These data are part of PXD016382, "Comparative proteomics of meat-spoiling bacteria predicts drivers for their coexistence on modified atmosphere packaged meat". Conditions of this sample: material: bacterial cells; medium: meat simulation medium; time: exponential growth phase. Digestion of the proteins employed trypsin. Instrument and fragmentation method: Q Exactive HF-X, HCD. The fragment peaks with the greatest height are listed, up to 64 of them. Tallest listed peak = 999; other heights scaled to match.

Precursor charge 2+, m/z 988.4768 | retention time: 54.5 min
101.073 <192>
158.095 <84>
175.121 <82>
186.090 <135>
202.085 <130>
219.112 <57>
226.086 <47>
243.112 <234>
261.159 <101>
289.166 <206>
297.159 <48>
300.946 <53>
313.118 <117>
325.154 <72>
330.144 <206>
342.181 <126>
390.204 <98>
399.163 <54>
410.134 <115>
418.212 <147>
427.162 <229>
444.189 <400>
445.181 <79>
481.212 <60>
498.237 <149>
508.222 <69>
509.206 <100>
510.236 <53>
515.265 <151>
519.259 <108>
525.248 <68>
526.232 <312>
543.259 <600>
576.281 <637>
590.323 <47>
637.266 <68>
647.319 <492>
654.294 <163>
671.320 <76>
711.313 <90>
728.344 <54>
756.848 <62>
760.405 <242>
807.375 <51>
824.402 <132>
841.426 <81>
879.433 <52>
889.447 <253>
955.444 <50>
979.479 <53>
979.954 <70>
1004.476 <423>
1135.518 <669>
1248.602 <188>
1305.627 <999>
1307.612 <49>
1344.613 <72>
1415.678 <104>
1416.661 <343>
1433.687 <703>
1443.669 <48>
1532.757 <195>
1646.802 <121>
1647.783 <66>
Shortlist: {"SNQNVQGLMDELAGTENR": "confident, 99%"}
Mods: none | Formula: C78H130N26O32S | Calculated mass: 1974.9065 Da | Precursor error: +16.5 ppm | Intensity explained: 85% | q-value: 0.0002 | Species: Carnobacterium maltaromaticum | Precursor neutral mass: 1974.939 Da
Peaks accounted for: 1305.63 [y12], 1433.69 [y13], 1135.52 [y10], 576.28 [y5], 543.26 [b5], 647.32 [y6], 1004.48 [y9], 444.19 [b4], 1416.66 [y13-17], 526.23 [b5-17], 889.45 [y8], 760.41 [y7], 243.11 [internal NQ], 427.16 [b4-17], 330.14 [b3], 289.17 [y2], 1532.76 [y14], 101.07 [immonium Q], 1248.60 [y11], 654.29 [b6-17], 515.27 [a5], 418.21 [y3], 186.09 [internal QG], 824.40 [b8-17], 202.09 [b2], 342.18 [internal QNV], 1646.80 [y15], 313.12 [b3-17], 519.26 [y4], 1415.68 [y13-18], 711.31 [b7-17], 158.10 [y1-17], 175.12 [y1], 841.43 [b8], 671.32 [b6], 979.95 [parent-17(2+)], 525.25 [b5-18], 728.34 [b7], 955.44 [b9-17]